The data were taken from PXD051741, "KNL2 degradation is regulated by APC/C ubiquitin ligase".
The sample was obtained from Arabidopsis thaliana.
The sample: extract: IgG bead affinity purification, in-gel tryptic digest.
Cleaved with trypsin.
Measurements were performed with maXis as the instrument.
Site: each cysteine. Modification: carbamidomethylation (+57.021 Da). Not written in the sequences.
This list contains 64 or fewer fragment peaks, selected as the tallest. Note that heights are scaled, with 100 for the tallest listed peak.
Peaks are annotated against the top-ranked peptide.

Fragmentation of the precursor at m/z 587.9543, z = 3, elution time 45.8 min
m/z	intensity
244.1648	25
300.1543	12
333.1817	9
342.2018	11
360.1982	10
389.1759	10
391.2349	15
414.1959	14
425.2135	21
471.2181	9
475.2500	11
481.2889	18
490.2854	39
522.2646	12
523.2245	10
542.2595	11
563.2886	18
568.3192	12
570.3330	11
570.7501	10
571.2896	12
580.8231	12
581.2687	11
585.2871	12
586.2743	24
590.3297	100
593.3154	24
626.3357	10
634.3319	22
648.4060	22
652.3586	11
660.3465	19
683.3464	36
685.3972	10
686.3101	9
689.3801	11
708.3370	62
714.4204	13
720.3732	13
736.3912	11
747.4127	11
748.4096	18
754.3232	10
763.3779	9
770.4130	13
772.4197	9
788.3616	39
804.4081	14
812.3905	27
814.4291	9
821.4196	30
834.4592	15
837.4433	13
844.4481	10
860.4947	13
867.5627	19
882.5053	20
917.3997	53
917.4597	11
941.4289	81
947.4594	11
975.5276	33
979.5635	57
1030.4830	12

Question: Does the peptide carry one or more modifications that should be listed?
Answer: No modification to report.

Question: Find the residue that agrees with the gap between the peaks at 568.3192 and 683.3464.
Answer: They sit 115.0272 apart, and that matches aspartate (D) (residue mass 115.0269).

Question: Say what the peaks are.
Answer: [(244.1648, "y2"), (300.1543, "internal-LDA"), (391.2349, "y3"), (471.2181, "b8++"), (481.2889, "b4"), (568.3192, "b5"), (593.3154, "y5"), (683.3464, "b6"), (686.3101, "b12++"), (708.3370, "y6"), (812.3905, "b7"), (821.4196, "y7"), (941.4289, "b8")]

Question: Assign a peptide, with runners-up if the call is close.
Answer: NRPLSDEELDAMFPK 99%

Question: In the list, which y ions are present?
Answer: y2, y3, y5, y6 and y7.